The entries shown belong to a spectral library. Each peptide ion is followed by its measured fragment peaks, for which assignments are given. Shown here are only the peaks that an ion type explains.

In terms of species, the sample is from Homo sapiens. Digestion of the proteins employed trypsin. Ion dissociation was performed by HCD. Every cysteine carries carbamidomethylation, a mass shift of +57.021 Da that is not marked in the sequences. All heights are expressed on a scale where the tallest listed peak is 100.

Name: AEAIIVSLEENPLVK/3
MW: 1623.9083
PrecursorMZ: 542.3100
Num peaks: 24
102.056 52 immonium E
129.103 58 y1-H2O
130.087 52 y1-NH3
147.113 75 y1
173.092 65 a2
201.087 86 b2
246.182 34 y2
272.124 92 b3
298.213 23 internal-AII
310.212 15 internal-PLV
314.171 15 internal-EAI
341.146 15 internal-ENP
357.214 38 a4
385.208 95 b4
454.230 39 internal-ENPL
456.318 77 y4
470.298 16 a5
498.293 35 b5
570.363 35 y5
699.404 63 y6
810.434 21 y7-H2O
828.447 100 y7
941.533 17 y8
1028.563 43 y9
Posterior probability: 99%

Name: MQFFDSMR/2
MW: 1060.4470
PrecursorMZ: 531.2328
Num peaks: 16
120.081 8 immonium F
158.093 2 y1-NH3
175.120 11 y1
243.081 14 b2-NH3
260.107 37 b2
289.134 2 y2-NH3
306.161 2 y2
328.149 2 y5(2+)
393.193 31 y3
407.179 3 b3
456.705 7 y7-H2O(2+)
508.221 16 y4
655.289 33 y5
802.357 100 y6
913.387 19 y7-NH3
930.419 15 y7
Posterior probability: 99%

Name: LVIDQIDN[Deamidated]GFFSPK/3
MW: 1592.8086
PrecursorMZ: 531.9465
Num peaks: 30
185.165 74 a2
201.123 11 internal-ID-CO
203.066 4 internal-DN[Deamidated]-CO
213.160 71 b2
226.153 12 y2-H2O
229.118 27 internal-ID
231.061 10 internal-DN[Deamidated]
242.150 4 internal-QI
244.093 26 internal-DQ
244.165 94 y2
288.083 8 internal-DN[Deamidated]G
326.244 15 b3
328.185 4 internal-VID
331.197 63 y3
357.177 72 internal-IDQ
441.269 20 b4
456.245 28 internal-VIDQ
460.256 18 y4-H2O
470.261 20 internal-IDQI
478.265 66 y4
541.333 10 a5
552.305 10 b5-NH3
569.329 43 b5
625.333 27 y5
682.351 63 y6
779.378 4 y7-H2O
797.382 77 y7
894.397 30 y8-H2O
912.409 100 y8
1025.497 15 y9
Posterior probability: 99%